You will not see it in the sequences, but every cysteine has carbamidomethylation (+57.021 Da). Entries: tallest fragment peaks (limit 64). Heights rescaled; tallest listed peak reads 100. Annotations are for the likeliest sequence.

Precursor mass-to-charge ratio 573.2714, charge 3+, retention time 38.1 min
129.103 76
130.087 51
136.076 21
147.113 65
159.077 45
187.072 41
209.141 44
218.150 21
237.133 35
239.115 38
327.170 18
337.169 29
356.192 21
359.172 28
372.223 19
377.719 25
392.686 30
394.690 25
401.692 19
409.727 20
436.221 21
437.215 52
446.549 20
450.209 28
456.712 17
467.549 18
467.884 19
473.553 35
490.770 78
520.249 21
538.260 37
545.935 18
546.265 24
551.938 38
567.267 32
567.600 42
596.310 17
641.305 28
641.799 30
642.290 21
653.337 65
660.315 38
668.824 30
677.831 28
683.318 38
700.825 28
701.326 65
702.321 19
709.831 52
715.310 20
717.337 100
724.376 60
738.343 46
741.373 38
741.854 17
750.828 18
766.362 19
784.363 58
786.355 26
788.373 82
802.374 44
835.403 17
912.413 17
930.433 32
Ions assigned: [(147.113, "y1 +K"), (218.150, "y2 +A"), (436.221, "y4 +M[Oxidation]A"), (660.315, "y6 +SH"), (717.337, "y7 +G"), (359.172, "y7^2+"), (788.373, "y8 +A"), (394.690, "y8^2+"), (641.305, "y12^2+"), (709.831, "y13^2+ +H"), (473.553, "y13^3+"), (766.362, "y14^2+ +I"), (187.072, "b2 +N[Deamidated]A"), (437.215, "b4 +IH"), (538.260, "b5 +T"), (701.326, "b6 +Y"), (802.374, "b7 +T"), (401.692, "b7^2+"), (930.433, "b8 +Q"), (641.799, "b12^2+"), (715.310, "b13^2+ +M[Oxidation]"), (750.828, "b14^2+ +A"), (786.355, "b15^2+ +A"), (129.103, "y1-H2O"), (130.087, "y1-NH3"), (372.223, "y4-CH4SO"), (653.337, "y7-CH4SO"), (327.170, "y7-CH4SO^2+"), (724.376, "y8-CH4SO"), (450.209, "y9-NH3^2+"), (677.831, "y13-CH4SO^2+"), (700.825, "y13-H2O^2+"), (520.249, "b5-H2O"), (683.318, "b6-H2O"), (784.363, "b7-H2O"), (392.686, "b7-H2O^2+"), (912.413, "b8-H2O"), (456.712, "b8-H2O^2+"), (159.077, "a2"), (551.938, "p-CH4SO^3+"), (567.267, "p-H2O^3+"), (567.600, "p-NH3^3+"), (239.115, "internal-HT"), (136.076, "Imm-Y")]
Peptide matches: {"N[Deamidated]AIHTYTQAGSHM[Oxidation]AAK": 0.98}
PTMs: deamidation on N1 and oxidation on M13; Theoretical neutral mass: 1716.7890 Da; Precursor mass error: +2.0 ppm; Taxon: Mus musculus; Precursor neutral mass: 1716.792 Da; Order not fixed by the main ion series: N1-A2, S11-H12

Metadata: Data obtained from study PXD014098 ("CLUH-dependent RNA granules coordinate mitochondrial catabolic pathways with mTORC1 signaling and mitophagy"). The sample originates from Mus musculus. Experimental condition: material: primary hepatocytes; genotype: liver-specific Cluh knockout. The proteins had been digested by trypsin. Measured on Q Exactive (HCD).